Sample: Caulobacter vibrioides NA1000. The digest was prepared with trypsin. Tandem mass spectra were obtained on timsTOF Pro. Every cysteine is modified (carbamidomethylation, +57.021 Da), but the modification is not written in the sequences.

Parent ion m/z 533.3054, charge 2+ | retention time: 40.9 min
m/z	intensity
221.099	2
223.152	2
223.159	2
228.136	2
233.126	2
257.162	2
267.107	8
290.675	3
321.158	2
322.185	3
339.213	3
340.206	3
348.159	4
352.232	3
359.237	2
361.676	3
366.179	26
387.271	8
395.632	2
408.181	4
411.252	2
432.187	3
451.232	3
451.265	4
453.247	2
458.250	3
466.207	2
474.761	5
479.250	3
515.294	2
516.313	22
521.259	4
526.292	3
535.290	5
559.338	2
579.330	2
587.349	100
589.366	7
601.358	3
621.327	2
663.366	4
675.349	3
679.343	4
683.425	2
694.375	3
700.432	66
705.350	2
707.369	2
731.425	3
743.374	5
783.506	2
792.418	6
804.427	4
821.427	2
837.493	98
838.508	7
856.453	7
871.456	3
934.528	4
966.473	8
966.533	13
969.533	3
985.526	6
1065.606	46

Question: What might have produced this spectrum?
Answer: VEHIAELVR
Est. probability: 0.99
Could also be: none in contention

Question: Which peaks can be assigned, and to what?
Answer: [(387.271, "y3"), (516.313, "y4"), (587.349, "y5"), (700.432, "y6"), (837.493, "y7"), (966.533, "y8"), (366.179, "b3"), (679.343, "b6"), (792.418, "b7"), (257.162, "y2-NH3"), (474.761, "y8-H2O++"), (1065.606, "precursor"), (267.107, "EH internal"), (322.185, "HIA internal"), (451.232, "EHIA internal")]

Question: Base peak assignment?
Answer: mz=587.349; ion=y5; description=the last 5 residues (AELVR), charge 1+

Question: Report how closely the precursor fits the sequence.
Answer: The computed m/z is 533.3062; the error is therefore -1.5 ppm.